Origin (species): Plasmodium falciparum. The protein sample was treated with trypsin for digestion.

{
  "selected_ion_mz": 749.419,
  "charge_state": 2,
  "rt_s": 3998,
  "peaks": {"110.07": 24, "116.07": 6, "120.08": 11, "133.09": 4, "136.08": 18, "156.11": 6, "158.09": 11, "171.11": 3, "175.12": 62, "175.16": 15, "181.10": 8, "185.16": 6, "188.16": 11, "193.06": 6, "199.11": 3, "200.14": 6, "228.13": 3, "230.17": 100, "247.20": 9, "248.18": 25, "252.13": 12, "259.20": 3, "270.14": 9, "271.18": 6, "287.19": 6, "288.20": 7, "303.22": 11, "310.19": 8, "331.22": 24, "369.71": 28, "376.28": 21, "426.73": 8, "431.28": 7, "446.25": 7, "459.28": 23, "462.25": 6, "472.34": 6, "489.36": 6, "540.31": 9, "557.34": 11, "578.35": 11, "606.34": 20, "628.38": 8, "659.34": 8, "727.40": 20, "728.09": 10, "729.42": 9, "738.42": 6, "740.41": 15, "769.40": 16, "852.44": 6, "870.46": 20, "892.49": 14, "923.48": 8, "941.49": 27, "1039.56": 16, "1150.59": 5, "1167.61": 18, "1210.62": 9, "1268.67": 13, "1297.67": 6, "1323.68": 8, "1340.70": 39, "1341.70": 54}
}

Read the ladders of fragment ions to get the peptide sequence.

The neutral mass of the precursor (m/z 749.419, 2+) is 1496.823 Da.

Reading from the C-terminal end, the y series starts at water plus a proton (19.018):
y1 175.12: +156.10 = R
y2 288.20: +113.08 = L/I
y 557.34: +269.14 = residues left unassigned
y 628.38: +71.04 = A
y 729.42: +101.04 = T
y 892.49: +163.07 = Y
y 1039.56: +147.07 = F
y 1167.61: +128.05 = Q
Beyond the last y ion, up to the whole peptide (MH+): 330.22 = T with the terminal +229.16

b-ion ladder, read starting at the N-terminus, from a single proton (1.007):
b1 331.22: +330.21 = T with the terminal +229.16
b2 459.28: +128.06 = Q
b3 606.34: +147.06 = F
b4 769.40: +163.06 = Y
b5 870.46: +101.06 = T
b6 941.49: +71.03 = A
b 1210.62: +269.13 = residues left unassigned
Spacing between the final b ion and MH+ minus water: 269.20 = a gap (could be L/I + R, in either order)

So far the sequence reads [TMT6plex]-TQFYTA[gap 269.13]LR, with masses in place of the unread parts. L is written for L/I.

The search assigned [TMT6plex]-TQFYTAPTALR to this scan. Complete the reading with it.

Gap 269.13 -> PTA (269.138)
Whole peptide: calculated 1496.819 Da, measured 1496.823.

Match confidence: high, 99%
Ion assignments: 120.08: immonium F, 136.08: immonium Y, 158.09: y1-NH3, 171.11: internal PT-CO, 175.12: y1, 181.10: internal PT-H2O, 199.11: internal PT, 230.17: intact tag, 252.13: internal TAP-H2O, 270.14: internal TAP, 271.18: y2-NH3, 288.20: y2, 303.22: a1, 331.22: b1, 431.28: a2, 459.28: b2, 540.31: y5-NH3, 557.34: y5, 578.35: a3, 606.34: b3, 628.38: y6, 729.42: y7, 740.41: p-H2O 2+, 769.40: b4, 852.44: b5-H2O, 870.46: b5, 892.49: y8, 923.48: b6-H2O, 941.49: b6, 1039.56: y9, 1150.59: y10-NH3, 1167.61: y10, 1210.62: b9